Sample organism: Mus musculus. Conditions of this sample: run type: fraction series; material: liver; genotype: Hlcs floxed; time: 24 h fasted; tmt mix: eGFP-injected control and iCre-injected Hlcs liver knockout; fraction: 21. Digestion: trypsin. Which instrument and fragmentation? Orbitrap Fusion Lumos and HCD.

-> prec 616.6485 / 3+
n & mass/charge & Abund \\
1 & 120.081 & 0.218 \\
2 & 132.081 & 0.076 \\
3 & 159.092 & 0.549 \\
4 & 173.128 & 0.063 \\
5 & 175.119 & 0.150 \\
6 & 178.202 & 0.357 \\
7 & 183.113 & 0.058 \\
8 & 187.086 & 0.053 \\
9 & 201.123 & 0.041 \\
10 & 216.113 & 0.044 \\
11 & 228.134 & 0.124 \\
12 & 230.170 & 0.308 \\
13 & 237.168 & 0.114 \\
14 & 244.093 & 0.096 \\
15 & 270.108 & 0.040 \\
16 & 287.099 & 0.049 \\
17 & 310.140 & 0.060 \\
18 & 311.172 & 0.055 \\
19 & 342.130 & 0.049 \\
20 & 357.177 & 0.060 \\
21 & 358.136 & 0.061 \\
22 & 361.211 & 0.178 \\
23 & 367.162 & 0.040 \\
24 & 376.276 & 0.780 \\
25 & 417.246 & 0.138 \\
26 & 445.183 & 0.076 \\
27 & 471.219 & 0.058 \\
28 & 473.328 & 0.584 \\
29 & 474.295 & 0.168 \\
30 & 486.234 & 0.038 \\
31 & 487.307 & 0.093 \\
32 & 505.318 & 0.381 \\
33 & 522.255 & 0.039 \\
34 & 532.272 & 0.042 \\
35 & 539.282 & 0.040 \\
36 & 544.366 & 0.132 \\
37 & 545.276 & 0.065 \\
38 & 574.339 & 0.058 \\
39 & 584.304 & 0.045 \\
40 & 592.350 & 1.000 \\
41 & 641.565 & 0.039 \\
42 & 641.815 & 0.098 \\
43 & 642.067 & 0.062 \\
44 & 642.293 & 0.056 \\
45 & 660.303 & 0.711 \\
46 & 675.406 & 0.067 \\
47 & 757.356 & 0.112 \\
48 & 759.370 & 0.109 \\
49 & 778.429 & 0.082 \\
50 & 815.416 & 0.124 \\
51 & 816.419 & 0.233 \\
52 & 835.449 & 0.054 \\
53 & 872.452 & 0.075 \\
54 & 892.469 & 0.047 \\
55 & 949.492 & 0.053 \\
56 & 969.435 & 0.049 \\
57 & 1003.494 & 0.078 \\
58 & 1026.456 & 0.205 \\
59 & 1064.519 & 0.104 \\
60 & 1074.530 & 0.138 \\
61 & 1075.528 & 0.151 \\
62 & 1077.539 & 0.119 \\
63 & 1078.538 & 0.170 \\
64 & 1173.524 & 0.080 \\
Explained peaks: 376.276 (y1); 473.328 (y2); 237.168 (y2++); 544.366 (y3); 675.406 (y4); 545.276 (b3); 660.303 (b4); 757.356 (b5); 969.435 (b7); 1026.456 (b8); 1173.524 (b9); 642.293 (b4-H2O); 270.108 (int. PDG); 310.140 (int. DPP); 342.130 (int. EDP); 367.162 (int. PPDG); 120.081 (Imm-F); 230.170 (tag ion)
Top hit: (tmt)-EGEDPPDGFMAPK(tmt) (99%)
Mods: a TMT 6/10/11-plex tag on the N-terminus and a TMT 6/10/11-plex tag on K13
Formula: C76[13C]8H128N16[15N]2O26S
Theoretical neutral mass: 1846.9177 Da
Precursor mass error: +3.2 ppm
Intensity explained: 38%
Bond coverage: 9 of 12
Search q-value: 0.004
Order not fixed by the main ion series: E1-E3, P6-D7